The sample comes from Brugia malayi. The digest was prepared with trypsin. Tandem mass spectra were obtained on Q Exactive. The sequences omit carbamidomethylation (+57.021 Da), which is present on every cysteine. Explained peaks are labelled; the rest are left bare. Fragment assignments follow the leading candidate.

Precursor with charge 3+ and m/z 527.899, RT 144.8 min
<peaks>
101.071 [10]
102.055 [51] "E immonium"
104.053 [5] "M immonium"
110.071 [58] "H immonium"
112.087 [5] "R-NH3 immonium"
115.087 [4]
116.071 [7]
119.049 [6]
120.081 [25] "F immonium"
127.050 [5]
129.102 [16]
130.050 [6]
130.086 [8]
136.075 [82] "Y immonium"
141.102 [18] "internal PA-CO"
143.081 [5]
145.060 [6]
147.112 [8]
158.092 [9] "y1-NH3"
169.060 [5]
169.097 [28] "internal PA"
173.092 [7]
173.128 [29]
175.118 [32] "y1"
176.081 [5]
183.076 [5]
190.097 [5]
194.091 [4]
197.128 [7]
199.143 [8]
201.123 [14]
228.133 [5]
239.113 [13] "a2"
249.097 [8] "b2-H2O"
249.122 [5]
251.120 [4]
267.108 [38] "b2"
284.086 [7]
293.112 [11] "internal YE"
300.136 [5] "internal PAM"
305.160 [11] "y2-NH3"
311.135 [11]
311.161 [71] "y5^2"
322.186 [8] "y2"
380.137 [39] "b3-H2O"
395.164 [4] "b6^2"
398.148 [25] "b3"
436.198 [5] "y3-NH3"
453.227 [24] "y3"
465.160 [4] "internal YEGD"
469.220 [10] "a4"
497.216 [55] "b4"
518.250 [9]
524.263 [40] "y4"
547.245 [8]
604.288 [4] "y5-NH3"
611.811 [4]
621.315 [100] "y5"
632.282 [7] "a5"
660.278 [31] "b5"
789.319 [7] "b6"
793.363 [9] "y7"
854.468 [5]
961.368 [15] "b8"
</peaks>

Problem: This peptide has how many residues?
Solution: 13 residues in total.

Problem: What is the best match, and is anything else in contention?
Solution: {"HEMVYEGDPAMFR": "very strong, 99%"}